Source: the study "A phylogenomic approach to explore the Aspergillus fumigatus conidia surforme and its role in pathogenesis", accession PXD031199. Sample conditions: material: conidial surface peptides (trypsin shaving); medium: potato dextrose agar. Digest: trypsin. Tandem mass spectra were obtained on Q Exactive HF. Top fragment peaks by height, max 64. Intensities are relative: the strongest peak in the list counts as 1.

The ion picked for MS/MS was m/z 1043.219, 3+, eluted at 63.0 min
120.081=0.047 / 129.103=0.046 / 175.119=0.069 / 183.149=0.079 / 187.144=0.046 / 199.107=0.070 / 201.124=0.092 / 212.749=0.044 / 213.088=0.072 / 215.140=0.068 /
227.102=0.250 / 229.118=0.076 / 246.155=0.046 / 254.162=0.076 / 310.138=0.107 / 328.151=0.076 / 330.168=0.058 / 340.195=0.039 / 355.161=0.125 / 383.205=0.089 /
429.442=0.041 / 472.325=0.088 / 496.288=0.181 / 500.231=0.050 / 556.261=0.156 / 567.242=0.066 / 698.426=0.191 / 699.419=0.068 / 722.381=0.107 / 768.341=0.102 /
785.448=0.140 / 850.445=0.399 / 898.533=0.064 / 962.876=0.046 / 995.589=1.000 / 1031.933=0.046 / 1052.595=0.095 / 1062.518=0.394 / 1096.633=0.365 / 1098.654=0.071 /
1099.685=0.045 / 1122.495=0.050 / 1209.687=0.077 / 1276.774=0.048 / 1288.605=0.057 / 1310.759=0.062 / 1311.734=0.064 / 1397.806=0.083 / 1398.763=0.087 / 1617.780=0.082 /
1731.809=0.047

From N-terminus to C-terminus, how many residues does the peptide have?
Residues: 28.

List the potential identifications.
  RPELPEQPDPETLDLSTLTPLSPEIIAR [very strong]

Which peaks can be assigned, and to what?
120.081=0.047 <?> / 129.103=0.046 <?> / 175.119=0.069 <y(1)> / 183.149=0.079 <?> / 187.144=0.046 <internal-TL-28> / 199.107=0.070 <internal-TP> / 201.124=0.092 <internal-LS> / 212.749=0.044 <?> / 213.088=0.072 <internal-PD> / 215.140=0.068 <internal-TL> /
227.102=0.250 <internal-PE> / 229.118=0.076 <internal-LD> / 246.155=0.046 <y(2)> / 254.162=0.076 <b(2)> / 310.138=0.107 <internal-PDP> / 328.151=0.076 <internal-PET> / 330.168=0.058 <internal-TLD> / 340.195=0.039 <?> / 355.161=0.125 <internal-PEQ> / 383.205=0.089 <b(3)> /
429.442=0.041 <?> / 472.325=0.088 <y(4)> / 496.288=0.181 <b(4)> / 500.231=0.050 <?> / 556.261=0.156 <internal-PETLD> / 567.242=0.066 <internal-PEQPD> / 698.426=0.191 <y(6)> / 699.419=0.068 <?> / 722.381=0.107 <b(6)> / 768.341=0.102 <?> /
785.448=0.140 <y(7)> / 850.445=0.399 <b(7)> / 898.533=0.064 <y(8)> / 962.876=0.046 <?> / 995.589=1.000 <y(9)> / 1031.933=0.046 <?> / 1052.595=0.095 <?> / 1062.518=0.394 <b(9)> / 1096.633=0.365 <y(10)> / 1098.654=0.071 <?> /
1099.685=0.045 <?> / 1122.495=0.050 <?> / 1209.687=0.077 <?> / 1276.774=0.048 <?> / 1288.605=0.057 <b(11)> / 1310.759=0.062 <y(12)> / 1311.734=0.064 <?> / 1397.806=0.083 <y(13)> / 1398.763=0.087 <?> / 1617.780=0.082 <b(14)> /
1731.809=0.047 <?>

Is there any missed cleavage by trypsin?
Count: 0.